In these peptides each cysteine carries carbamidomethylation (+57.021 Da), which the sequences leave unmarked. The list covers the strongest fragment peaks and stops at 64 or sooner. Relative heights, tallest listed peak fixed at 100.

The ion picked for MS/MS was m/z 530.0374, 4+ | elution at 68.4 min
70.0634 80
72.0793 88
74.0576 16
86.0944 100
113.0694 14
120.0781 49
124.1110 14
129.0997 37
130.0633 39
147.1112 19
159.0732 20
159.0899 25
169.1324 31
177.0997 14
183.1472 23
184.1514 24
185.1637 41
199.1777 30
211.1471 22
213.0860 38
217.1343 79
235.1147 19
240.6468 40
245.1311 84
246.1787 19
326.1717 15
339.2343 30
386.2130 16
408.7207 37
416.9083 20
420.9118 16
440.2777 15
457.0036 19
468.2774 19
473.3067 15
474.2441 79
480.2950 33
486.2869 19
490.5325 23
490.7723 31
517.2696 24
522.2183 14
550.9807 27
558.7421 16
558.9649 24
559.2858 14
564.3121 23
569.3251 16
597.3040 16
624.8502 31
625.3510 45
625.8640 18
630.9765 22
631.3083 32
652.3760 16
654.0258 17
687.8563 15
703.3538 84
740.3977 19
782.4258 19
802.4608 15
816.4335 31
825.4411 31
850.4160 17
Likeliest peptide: TGPLVGGWTPIKDLSDPHVK, probability 90%
PTMs: none
Chemical formula: C97H153N25O28
Calculated mass: 2116.1317 Da
Mass error: -5.3 ppm
Matched intensity: 34%
Bonds covered: 6 of 19
Explained peaks: immonium P 70.0634, immonium V 72.0793, immonium L/I 86.0944, y1 147.1112, b2 159.0732, immonium W 159.0899, y4^2 240.6468, y2 246.1787, int PIK 339.2343, y11^3 416.9083, b5 468.2774, y4 480.2950, b7-H2O 564.3121, y11^2 624.8502, y11^2 isotope 625.3510, y15-H2O^2 816.4335, y15^2 825.4411

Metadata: Sample from Morus alba. Recorded for this sample: material: suspension culture cells; extract: total protein, phenol extraction, tryptic digest; treatment: control (unelicited); time: 72 h. Protein cleavage by trypsin. Which instrument and fragmentation? 6550 iFunnel Q-TOF LC/MS and CID.